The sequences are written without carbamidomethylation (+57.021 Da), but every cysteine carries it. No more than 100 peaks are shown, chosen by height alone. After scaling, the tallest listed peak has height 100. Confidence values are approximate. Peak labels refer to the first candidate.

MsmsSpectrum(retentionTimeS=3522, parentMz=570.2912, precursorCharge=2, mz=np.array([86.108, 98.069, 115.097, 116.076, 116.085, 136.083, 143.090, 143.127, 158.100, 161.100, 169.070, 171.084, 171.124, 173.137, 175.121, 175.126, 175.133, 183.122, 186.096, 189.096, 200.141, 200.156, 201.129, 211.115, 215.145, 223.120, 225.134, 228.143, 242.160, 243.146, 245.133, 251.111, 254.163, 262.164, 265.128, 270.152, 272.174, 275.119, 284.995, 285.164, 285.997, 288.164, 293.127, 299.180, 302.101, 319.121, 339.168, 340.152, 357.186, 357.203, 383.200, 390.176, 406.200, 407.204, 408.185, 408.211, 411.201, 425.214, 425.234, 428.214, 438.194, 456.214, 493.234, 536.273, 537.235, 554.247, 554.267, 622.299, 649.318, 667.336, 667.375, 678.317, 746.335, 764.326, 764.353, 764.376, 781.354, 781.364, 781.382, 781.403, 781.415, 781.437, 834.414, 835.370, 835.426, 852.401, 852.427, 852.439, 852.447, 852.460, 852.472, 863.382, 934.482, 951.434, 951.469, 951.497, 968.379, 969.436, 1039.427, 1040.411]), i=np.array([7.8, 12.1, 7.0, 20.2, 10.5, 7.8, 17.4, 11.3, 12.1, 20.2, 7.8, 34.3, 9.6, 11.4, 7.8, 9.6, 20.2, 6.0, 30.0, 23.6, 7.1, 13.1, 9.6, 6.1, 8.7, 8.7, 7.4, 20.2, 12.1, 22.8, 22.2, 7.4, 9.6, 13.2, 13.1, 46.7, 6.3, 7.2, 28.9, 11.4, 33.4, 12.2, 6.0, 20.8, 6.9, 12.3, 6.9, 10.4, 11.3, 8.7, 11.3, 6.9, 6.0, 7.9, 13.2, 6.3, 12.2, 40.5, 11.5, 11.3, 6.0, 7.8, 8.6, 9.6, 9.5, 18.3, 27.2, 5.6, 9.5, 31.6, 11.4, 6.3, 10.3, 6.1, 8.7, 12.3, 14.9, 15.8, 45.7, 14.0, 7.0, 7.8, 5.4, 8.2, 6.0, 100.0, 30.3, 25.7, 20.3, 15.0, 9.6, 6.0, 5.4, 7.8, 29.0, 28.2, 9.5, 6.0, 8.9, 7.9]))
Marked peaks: y1 +R at 175.121, y3 +YS at 425.214, y4 +E at 554.267, y5 +L at 667.336, y6 +N at 781.382, y7 +A at 852.427, y8 +V at 951.497, y3-H2O at 407.204, y3-NH3 at 408.185, y4-NH3 at 537.235, y5-H2O at 649.318, y6-NH3 at 764.353, y7-H2O at 834.414, y8-NH3 at 934.482, b5-NH3 at 456.214
Candidate sequences:
  STVANLEYSR: almost certain, 99%
Formula: C48H78N14O18
Precursor mass error: +5.3 ppm
Matched intensity: 19%
Bond coverage: 7 of 9
Measured neutral mass: 1138.568 Da
Order not shown by the fragments: S1-T2, Y8-S9

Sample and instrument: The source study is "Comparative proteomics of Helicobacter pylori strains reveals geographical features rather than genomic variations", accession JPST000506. The sample: organism: Helicobacter pylori. The protease here was trypsin.